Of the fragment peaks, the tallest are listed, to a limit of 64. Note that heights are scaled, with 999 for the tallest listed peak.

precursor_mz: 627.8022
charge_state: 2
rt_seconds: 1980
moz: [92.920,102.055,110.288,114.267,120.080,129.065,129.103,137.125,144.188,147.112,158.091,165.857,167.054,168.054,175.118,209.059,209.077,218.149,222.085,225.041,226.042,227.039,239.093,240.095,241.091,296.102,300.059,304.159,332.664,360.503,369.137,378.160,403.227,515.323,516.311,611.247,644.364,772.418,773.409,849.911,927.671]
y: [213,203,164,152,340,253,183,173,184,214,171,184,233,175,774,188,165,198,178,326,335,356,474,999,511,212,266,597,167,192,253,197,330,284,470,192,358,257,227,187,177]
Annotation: imm. E = 102.06, y1-NH3 = 158.09, y1 = 175.12, b2-H2O = 222.09, b2 = 240.10, y2 = 304.16, b3 = 369.14, y3 = 403.23, y4 = 516.31, y5 = 644.36, y6 = 772.42
Likeliest peptide: [Gln->pyro-Glu]-QQENQQLVER
Confidence: 0.99
Alternative assignments: none close
Monoisotopic mass: 1253.6000 Da | Intensity explained: 39% | Backbone bonds with an ion: 8 of 9 | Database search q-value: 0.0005 | Organism: Nitrospira moscoviensis | Precursor neutral mass: 1253.590 Da | Residues whose order the peaks leave open: Q1-Q2

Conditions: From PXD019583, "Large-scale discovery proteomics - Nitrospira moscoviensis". In terms of species, the sample is from Nitrospira moscoviensis. Conditions of this sample: run type: fraction series; strain: M-1; genome: NZ_CP011801.1; material: cells; medium: NOB mineral salts medium with nitrite; setting: membrane bioreactor, steady state; extract: soluble protein fraction, high pH reversed-phase fractionated; fraction: high pH fraction 1. The peptides result from digestion with trypsin. Acquisition was done on Q Exactive.